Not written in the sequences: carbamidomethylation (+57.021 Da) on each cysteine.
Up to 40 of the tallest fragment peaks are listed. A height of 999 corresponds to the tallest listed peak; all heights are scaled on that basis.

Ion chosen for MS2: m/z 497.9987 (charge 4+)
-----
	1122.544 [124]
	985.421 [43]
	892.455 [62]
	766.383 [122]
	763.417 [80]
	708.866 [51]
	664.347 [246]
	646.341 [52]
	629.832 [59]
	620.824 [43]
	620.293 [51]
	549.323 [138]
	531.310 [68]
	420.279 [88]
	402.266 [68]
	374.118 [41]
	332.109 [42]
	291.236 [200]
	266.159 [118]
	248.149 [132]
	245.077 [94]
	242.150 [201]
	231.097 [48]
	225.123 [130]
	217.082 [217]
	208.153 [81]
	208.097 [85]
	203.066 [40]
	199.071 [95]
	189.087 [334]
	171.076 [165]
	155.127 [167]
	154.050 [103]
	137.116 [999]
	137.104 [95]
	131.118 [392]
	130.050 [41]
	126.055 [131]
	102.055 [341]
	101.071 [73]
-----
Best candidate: LQSEDSAK[Label:13C(6)15N(2)]TEEVDEEK[Label:13C(6)15N(2)]K[Label:13C(6)15N(2)]
Confidence: firm
Molecular formula: C62[13C]18H133N15[15N]6O36 | Mass error: +0.4 ppm | Matched intensity: 62% | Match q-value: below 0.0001 | Organism: Homo sapiens | Neutral mass: 1987.966 Da | Order not fixed by the main ion series: L1-Q2, S3-E4, S6-A7, T9-E10
Peak annotations:
| m/z | ion |
|---|---|
| 101.071 | immonium Q |
| 102.055 | immonium E |
| 137.116 | y1-H2O+ |
| 155.127 | y1+ |
| 225.123 | b2-NH3+ |
| 242.150 | b2+ |
| 266.159 | y4-H2O++ |
| 291.236 | y2+ |
| 332.109 | int. SED |
| 374.118 | int. DEE |
| 402.266 | y3-H2O+ |
| 420.279 | y3+ |
| 531.310 | y4-H2O+ |
| 549.323 | y4+ |
| 620.824 | y10-H2O++ |
| 629.832 | y10++ |
| 646.341 | y5-H2O+ |
| 664.347 | y5+ |
| 708.866 | y12++ |
| 763.417 | y6+ |
| 766.383 | y13++ |
| 892.455 | y7+ |
| 1122.544 | y9+ |

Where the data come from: organism=Homo sapiens. Experimental condition: strain: HEK293T; material: nuclear extract pull-down; extract: mononucleosome pull-down, in-gel digest; bait: H2AK119ub1 mononucleosome and unmodified H2A mononucleosome mixed. Digestion of the proteins employed trypsin. Mass spectrometer Q Exactive, fragmentation HCD.